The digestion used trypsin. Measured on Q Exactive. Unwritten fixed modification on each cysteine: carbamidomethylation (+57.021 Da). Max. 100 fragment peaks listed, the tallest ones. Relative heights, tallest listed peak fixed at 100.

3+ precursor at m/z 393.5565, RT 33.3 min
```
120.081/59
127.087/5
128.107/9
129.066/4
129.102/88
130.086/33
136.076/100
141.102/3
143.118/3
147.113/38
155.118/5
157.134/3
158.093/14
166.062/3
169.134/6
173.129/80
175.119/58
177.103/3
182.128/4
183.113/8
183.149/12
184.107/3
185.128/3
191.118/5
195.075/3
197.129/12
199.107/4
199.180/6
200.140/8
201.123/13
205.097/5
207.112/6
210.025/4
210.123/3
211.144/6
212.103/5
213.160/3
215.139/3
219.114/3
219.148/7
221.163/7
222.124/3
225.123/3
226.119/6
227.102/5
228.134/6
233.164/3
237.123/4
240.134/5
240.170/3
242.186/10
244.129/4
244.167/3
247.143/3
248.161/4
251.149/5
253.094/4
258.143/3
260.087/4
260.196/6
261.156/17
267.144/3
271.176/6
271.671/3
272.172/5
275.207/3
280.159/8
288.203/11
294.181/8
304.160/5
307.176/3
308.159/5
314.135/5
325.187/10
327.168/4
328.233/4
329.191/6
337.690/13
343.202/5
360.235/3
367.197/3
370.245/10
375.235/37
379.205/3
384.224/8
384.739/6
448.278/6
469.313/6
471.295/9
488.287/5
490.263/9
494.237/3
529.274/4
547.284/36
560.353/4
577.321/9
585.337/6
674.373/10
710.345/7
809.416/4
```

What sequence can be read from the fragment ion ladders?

The 3+ precursor at m/z 393.5565 corresponds to a neutral mass of 1177.648 Da.

The y ladder begins at 19.018 (water plus a proton) and is read from the C-terminus:
y1 175.119: +156.101 = R
y2 288.203: +113.084 = L/I
y3 375.235: +87.032 = S
y4 490.263: +115.028 = D
y5 547.284: +57.021 = G
y6 710.345: +163.061 = Y
y7 809.416: +99.071 = V
MH+ minus the last y ion: 369.24 = unidentified residues

b series, N-terminal residue first, counted from a proton (1.007):
b2 242.186: +241.179 = a mass that would fit K + L/I
b3 370.245: +128.059 = Q
b4 469.313: +99.068 = V

Sequence with mass gaps: (241.179 Da)QVYGDSLR. L is written for L/I.

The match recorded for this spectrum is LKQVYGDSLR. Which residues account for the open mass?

LK accounts for the 241.179 gap (calc. 241.179).
Whole peptide: calculated 1177.646 Da, measured 1177.648.

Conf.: 99%
Labelled peaks: 136.076 [immonium Y] | 158.093 [y1-NH3] | 175.119 [y1] | 237.123 [y4-NH3(2+)] | 242.186 [b2] | 260.087 [internal-GDS] | 271.176 [y2-NH3] | 288.203 [y2] | 370.245 [b3] | 375.235 [y3] | 469.313 [b4] | 490.263 [y4] | 529.274 [y5-H2O] | 547.284 [y5] | 710.345 [y6] | 809.416 [y7]